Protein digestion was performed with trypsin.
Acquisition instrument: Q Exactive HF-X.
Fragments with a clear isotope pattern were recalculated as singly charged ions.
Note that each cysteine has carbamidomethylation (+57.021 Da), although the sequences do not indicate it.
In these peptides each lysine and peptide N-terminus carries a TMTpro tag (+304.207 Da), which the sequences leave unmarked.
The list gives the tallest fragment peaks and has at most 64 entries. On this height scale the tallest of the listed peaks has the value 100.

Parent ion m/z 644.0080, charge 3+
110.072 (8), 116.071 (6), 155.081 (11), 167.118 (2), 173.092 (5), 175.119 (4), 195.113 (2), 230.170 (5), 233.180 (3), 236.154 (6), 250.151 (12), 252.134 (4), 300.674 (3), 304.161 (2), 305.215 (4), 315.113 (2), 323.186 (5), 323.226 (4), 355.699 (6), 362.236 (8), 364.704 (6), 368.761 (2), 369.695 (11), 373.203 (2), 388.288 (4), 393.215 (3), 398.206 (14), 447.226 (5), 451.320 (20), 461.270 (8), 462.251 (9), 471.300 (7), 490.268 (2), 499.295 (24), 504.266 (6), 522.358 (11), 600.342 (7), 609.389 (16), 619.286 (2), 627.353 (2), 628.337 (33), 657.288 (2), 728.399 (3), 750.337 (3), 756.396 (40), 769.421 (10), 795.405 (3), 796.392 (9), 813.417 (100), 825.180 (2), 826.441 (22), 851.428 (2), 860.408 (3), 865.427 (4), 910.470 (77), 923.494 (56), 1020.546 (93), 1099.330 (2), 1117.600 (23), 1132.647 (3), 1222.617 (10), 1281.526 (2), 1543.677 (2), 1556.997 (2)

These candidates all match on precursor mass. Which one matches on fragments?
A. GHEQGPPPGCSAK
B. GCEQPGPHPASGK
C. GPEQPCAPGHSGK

Candidate A, GHEQGPPPGCSAK. b and y ions with a match: 17 for A, 3 for B and 2 for C.

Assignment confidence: confident, 99%
Peak labels: 813.417 b5; 1020.546 y7; 910.470 b6; 923.494 y6; 756.396 b4; 628.337 b3; 499.295 b2; 1117.600 y8; 826.441 y5; 451.320 y1; 609.389 y3; 398.206 b5-H2O 2+; 250.151 b2 2+; 522.358 y2; 155.081 int. GP; 369.695 b4-H2O 2+; 769.421 y4; 462.251 y6 2+; 796.392 b5-NH3; 110.072 immonium H; 362.236 b1; 471.300 a2; 600.342 a3; 504.266 b7 2+; 447.226 b6-NH3 2+; 305.215 intact tag; 252.134 int. GPP; 795.405 b5-H2O; 728.399 a4; 167.118 int. PP-CO; 315.113 int. PGC; 195.113 int. PP